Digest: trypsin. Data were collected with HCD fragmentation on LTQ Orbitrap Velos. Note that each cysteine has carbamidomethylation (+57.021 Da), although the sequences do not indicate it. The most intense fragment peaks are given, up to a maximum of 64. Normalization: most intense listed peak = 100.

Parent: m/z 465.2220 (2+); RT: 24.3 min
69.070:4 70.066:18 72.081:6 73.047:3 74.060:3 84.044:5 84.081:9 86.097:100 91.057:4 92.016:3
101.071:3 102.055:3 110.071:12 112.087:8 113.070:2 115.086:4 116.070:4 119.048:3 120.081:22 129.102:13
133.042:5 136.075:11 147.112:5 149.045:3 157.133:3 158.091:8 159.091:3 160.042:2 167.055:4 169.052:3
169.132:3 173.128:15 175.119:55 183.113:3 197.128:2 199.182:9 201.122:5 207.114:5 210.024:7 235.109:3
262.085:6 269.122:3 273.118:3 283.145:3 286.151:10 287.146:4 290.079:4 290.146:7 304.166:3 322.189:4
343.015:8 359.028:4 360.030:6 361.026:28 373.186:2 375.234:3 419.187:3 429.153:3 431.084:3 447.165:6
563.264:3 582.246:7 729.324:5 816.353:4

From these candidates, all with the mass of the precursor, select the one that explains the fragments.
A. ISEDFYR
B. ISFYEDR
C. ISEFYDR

Option B: ISFYEDR. Compare the matched b and y ions: 4 for A, 7 for B and 5 for C.

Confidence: 0.99
Ion assignments: 86.097 -> immonium L/I, 175.119 -> y1, 120.081 -> immonium F, 173.128 -> a2, 136.075 -> immonium Y, 112.087 -> immonium R-NH3, 158.091 -> y1-NH3, 582.246 -> y4, 290.146 -> y2, 207.114 -> internal SF-CO, 201.122 -> b2, 729.324 -> y5, 84.044 -> immonium E-H2O, 816.353 -> y6, 419.187 -> y3, 235.109 -> internal SF, 183.113 -> b2-H2O, 102.055 -> immonium E, 273.118 -> y2-NH3